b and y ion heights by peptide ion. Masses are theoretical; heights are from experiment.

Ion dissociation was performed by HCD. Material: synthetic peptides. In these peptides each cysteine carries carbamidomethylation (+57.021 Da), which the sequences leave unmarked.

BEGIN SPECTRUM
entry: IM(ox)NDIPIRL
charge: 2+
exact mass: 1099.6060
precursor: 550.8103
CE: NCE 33
Ion m/z	INTENSITY [%]	Ion
132.102	6	y(1)
249.674	2	y(4)²⁺
261.127	19	b(2)
288.203	6	y(2)
375.170	4	b(3)
401.287	2	y(3)
420.751	1	y(7)²⁺
490.197	18	b(4)
494.268	11	y(8)²⁺
498.340	95	y(4)
603.281	2	b(5)
611.424	56	y(5)
726.451	23	y(6)
840.494	100	y(7)
987.529	17	y(8)
END SPECTRUM

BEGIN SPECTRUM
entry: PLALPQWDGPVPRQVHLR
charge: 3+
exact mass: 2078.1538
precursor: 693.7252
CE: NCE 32
Ion m/z	INTENSITY [%]	Ion
175.119	10	y(1)
211.144	32	b(2)
282.181	70	b(3)
288.203	1	y(2)
395.265	9	b(4)
453.275	1	y(7)²⁺
551.336	1	y(9)²⁺
579.846	93	y(10)²⁺
637.360	3	y(11)²⁺
652.389	1	y(5)
730.399	7	y(12)²⁺
794.429	5	y(13)²⁺
842.955	100	y(14)²⁺
899.497	12	y(15)²⁺
935.016	31	y(16)²⁺
978.504	1	b(9)
991.558	7	y(17)²⁺
1158.685	2	y(10)
END SPECTRUM

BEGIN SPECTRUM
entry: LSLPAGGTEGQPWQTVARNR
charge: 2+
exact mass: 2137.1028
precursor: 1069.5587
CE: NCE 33
Ion m/z	INTENSITY [%]	Ion
175.119	22	y(1)
201.123	10	b(2)
289.162	7	y(2)
516.300	4	y(4)
656.847	62	y(11)²⁺
721.368	9	y(12)²⁺
771.892	6	y(13)²⁺
828.914	10	y(15)²⁺
844.475	6	y(7)
912.959	100	y(17)²⁺
969.501	31	y(18)²⁺
1011.511	7	b(11)
1013.017	16	y(19)²⁺
1127.607	14	y(9)
1312.687	12	y(11)
1824.910	5	y(17)
1963.998	5	b(19)
END SPECTRUM

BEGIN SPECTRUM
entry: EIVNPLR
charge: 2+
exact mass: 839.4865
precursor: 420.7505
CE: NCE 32
Ion m/z	INTENSITY [%]	Ion
175.119	29	y(1)
243.134	15	b(2)
250.153	3	y(4)²⁺
288.203	4	y(2)
342.202	2	b(3)
385.256	94	y(3)
499.299	73	y(4)
598.367	100	y(5)
711.451	3	y(6)
END SPECTRUM

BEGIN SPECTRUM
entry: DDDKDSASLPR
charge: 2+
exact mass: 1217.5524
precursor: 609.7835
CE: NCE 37
Ion m/z	INTENSITY [%]	Ion
175.119	8	y(1)
231.061	12	b(2)
272.172	21	y(2)
346.088	5	b(3)
385.256	6	y(3)
437.243	13	y(8)²⁺
472.288	21	y(4)
474.183	5	b(4)
494.757	9	y(9)²⁺
543.325	20	y(5)
552.270	5	y(10)²⁺
589.210	8	b(5)
630.357	71	y(6)
676.242	2	b(6)
745.384	100	y(7)
873.479	10	y(8)
988.506	6	y(9)
END SPECTRUM

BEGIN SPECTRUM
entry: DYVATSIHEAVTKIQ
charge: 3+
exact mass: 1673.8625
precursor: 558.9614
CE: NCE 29
Ion m/z	INTENSITY [%]	Ion
147.076	26	y(1)
260.160	13	y(2)
279.098	62	b(2)
378.166	15	b(3)
388.255	4	y(3)
449.203	2	b(4)
463.259	15	y(8)²⁺
489.303	7	y(4)
519.801	6	y(9)²⁺
563.317	10	y(10)²⁺
588.372	4	y(5)
613.841	32	y(11)²⁺
649.359	100	y(12)²⁺
659.409	7	y(6)
698.893	77	y(13)²⁺
788.451	7	y(7)
925.510	8	y(8)
END SPECTRUM